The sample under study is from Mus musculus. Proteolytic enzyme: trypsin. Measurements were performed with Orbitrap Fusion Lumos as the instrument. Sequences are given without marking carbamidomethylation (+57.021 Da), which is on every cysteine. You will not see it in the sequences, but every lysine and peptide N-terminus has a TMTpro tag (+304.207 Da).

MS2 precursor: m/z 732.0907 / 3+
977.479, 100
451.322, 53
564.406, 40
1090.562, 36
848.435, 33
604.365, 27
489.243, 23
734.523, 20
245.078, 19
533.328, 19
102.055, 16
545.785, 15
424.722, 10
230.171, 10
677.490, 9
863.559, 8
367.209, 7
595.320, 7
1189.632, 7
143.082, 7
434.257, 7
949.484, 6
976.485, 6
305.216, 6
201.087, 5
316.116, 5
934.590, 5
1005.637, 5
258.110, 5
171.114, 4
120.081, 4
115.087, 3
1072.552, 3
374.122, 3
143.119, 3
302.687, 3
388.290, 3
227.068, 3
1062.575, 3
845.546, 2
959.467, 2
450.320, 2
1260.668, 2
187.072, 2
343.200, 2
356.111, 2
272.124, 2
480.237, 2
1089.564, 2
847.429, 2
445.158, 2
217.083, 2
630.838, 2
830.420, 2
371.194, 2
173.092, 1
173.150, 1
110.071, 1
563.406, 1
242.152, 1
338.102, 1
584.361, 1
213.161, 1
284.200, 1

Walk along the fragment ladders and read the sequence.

With m/z 732.0907 and charge 3+, the precursor has a neutral mass of 2193.250 Da.

Here is the y series, read from the C-terminus and starting from water plus a proton (19.018):
y1 451.322: +432.304 = K(+304.21)
y2 564.406: +113.084 = L/I
y3 677.490: +113.084 = L/I
y? 863.559: +186.069 = a gap, perhaps W, or A + D, or E + G
y? 934.590: +71.031 = A
y? 1005.637: +71.047 = A
What is left from the last y ion to MH+: 1188.62 = an unresolved gap

Start at 1.007 (a proton) and follow the b series from the N-terminus:
b1 434.257: +433.250 = E with the terminal +304.21
b2 533.328: +99.071 = V
b3 604.365: +71.037 = A
b5 848.435: +244.070 = a gap, perhaps D + E, or M(+15.99) + P
b6 977.479: +129.044 = E
b7 1090.562: +113.083 = L/I
b8 1189.632: +99.070 = V
b9 1260.668: +71.036 = A

Sequence with mass gaps: EVA<gap 244.070>ELVAA<gap 186.069>LLK. I and L are not distinguished.

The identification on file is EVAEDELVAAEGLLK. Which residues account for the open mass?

ED weighs 244.070, for the gap of 244.070.
EG weighs 186.064, for the gap of 186.069.
Whole peptide: calculated 2193.239 Da, measured 2193.250.

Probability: 0.99
Interpreted peaks:
451.322: y1 +K
564.406: y2 +L
677.490: y3 +L
863.559: y5 +EG
934.590: y6 +A
1005.637: y7 +A
434.257: b1 +E
533.328: b2 +V
604.365: b3 +A
848.435: b5 +ED
977.479: b6 +E
1090.562: b7 +L
1189.632: b8 +V
1260.668: b9 +A
845.546: y5-H2O
830.420: b5-H2O
959.467: b6-H2O
1072.552: b7-H2O
949.484: a6
115.087: int(AA-CO)
143.082: int(AA)
143.119: int(VA-CO)
171.114: int(VA)
173.092: int(AE-CO)
187.072: int(EG)
201.087: int(AE)
213.161: int(LV)
217.083: int(ED-CO)
227.068: int(ED-H2O)
242.152: int(VAA)
245.078: int(ED)
258.110: int(AEG)
272.124: int(AAE)
284.200: int(LVA)
316.116: int(AED)
356.111: int(EDE-H2O)
371.194: int(VAAE)
374.122: int(EDE)
445.158: int(AEDE)
102.055: imm(E)
305.216: intact tag